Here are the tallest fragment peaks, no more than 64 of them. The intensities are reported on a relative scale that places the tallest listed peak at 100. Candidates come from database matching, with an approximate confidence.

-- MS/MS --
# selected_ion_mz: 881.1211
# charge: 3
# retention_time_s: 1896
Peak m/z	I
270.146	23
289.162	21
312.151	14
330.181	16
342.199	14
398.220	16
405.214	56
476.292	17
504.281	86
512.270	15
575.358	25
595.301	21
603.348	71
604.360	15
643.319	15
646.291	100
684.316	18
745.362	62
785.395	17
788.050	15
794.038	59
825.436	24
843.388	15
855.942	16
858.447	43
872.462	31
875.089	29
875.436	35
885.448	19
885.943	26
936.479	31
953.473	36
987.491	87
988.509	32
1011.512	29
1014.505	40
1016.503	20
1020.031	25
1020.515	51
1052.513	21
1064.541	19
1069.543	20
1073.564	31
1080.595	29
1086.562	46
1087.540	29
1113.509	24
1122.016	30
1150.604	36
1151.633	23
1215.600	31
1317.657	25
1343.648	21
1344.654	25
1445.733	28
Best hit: YLQVVPATPDLTGAEVELVNQDNR [confident, 99%]
Elemental formula: C115H185N31O40
Mass error: +0.7 ppm
Share of listed intensity explained: 49%
Bond coverage: 12 of 23
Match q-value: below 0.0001
Protein: Chromosome partitioning protein ParA (parA, Q1CVJ3)
Residues: 101-124
Observed mass: 2640.341 Da
Residues the ladder does not order: Y1-Q3, P6-T8, P9-T12, G13-A14, N20-D22, N23-R24
Assignments:
289.162 y2
646.291 y5
745.362 y6
858.447 y7
987.491 y8
1086.562 y9
1215.600 y10
1343.648 y12
885.448 y16(2+)
1069.543 y20(2+)
405.214 b3
504.281 b4
603.348 b5
1011.512 y19-NH3(2+)
476.292 a4
575.358 a5
875.436 precursor-NH3(3+)
270.146 int PAT
885.943 y16(2+)+i
1344.654 y12+i

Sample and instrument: In terms of species, the sample is from Myxococcus xanthus. Cells with biotin 100 µM and cephalexin 35 µg/ml for 4 h; RIPA lysis, streptavidin bead enrichment, on-bead trypsin digest, C18 desalting; nanoLC C18 40 min gradient, Orbitrap Exploris 480, data-dependent acquisition. Digestion: trypsin. Which instrument and fragmentation? Orbitrap Exploris 480 and HCD.